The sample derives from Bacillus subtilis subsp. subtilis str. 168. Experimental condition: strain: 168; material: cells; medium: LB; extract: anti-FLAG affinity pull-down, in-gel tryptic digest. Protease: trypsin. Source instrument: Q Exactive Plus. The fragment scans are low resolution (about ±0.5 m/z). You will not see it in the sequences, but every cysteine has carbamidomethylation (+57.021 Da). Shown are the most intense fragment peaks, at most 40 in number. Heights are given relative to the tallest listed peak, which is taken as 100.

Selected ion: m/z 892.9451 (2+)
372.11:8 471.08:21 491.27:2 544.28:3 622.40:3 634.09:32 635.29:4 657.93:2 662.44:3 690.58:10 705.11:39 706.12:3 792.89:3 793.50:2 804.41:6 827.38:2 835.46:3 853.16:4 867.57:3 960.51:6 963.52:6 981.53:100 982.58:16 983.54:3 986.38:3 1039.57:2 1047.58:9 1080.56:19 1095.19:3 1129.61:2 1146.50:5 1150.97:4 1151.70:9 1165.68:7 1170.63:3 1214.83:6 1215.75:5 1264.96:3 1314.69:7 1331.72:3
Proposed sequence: (+27.99)-EDVVYAVPGHPFVAEK
Confidence in the match: 0.40
Measured neutral mass: 1783.876 Da
Annotated peaks: 372.11 -> b3; 471.08 -> b4; 491.27 -> y9++; 634.09 -> b5; 657.93 -> y12++; 690.58 -> y6; 705.11 -> b6; 706.12 -> b6 isotope; 804.41 -> b7; 827.38 -> y7; 867.57 -> y8-NH3; 963.52 -> y9-H2O; 981.53 -> y9; 982.58 -> y9 isotope; 1080.56 -> y10; 1151.70 -> y11; 1314.69 -> y12